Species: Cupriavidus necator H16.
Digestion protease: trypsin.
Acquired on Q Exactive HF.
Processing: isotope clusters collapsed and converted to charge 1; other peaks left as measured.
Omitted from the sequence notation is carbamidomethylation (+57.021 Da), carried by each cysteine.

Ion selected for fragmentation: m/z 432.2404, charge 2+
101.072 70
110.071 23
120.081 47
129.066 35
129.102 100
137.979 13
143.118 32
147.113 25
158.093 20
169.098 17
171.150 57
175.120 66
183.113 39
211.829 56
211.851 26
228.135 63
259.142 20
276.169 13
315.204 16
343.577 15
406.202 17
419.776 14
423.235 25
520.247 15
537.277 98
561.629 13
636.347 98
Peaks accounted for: y1 +R = 175.120, y2 +T = 276.169, y3 +F = 423.235, y4 +N = 537.277, y5 +V = 636.347, b2 +GA = 129.066, b3 +V = 228.135, y1-NH3 = 158.093, y2-NH3 = 259.142, y4-NH3 = 520.247, a2 = 101.072, F immonium = 120.081
Ranked matches: {"GAVVNFTR": 0.99}
Mods: none
Share of listed intensity explained: 55%
Protein match: SDR family oxidoreductase (H16_A1531, Q0KBF8)
Position in protein: 171-178
Observed mass: 862.466 Da
Order not fixed by the main ion series: G1-A2